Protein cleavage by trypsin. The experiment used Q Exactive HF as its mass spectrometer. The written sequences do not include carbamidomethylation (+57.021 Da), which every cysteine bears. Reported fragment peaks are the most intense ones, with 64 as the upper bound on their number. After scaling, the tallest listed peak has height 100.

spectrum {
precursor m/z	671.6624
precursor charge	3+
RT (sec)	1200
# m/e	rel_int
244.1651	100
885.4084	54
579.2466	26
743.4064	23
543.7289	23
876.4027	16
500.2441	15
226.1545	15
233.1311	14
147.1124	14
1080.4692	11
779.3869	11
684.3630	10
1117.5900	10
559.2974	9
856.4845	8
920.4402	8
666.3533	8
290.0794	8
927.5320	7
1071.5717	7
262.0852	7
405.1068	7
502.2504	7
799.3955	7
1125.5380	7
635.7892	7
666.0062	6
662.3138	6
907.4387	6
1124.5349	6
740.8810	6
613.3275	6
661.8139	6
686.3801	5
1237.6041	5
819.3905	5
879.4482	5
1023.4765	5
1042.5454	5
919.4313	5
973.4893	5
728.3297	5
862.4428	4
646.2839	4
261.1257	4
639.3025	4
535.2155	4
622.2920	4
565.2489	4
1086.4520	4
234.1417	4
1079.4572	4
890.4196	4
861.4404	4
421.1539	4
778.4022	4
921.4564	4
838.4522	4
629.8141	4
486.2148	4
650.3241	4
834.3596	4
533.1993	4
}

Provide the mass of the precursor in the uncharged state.
M = (m/z − 1.00728) × 3 = 2011.965 Da.

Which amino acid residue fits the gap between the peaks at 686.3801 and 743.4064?
With a residue mass of 57.0215, glycine (G) matches the gap of 57.0263.

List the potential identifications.
CEDKLTSHDALGGAAKDPK, 0.99

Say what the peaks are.
147.1124 y1; 244.1651 y2; 686.3801 y7; 743.4064 y8; 856.4845 y9; 927.5320 y10; 1042.5454 y11; 740.8810 y15^2; 862.4428 y17^2; 290.0794 b2; 405.1068 b3; 533.1993 b4; 646.2839 b5; 834.3596 b7; 486.2148 b8^2; 1086.4520 b9; 543.7289 b9^2; 579.2466 b10^2; 635.7892 b11^2; 728.3297 b14^2; 885.4084 b17^2; 226.1545 y2-H2O; 535.2155 b9-NH3^2; 819.3905 b16-NH3^2; 876.4027 b17-H2O^2; 262.0852 a2
Likely interfering peptide: M[+15.9949]LCTTTNPEEK [z=2] - 261.1257 b2; 421.1539 b3; 502.2504 y4; 919.4313 y8; 1079.4572 y9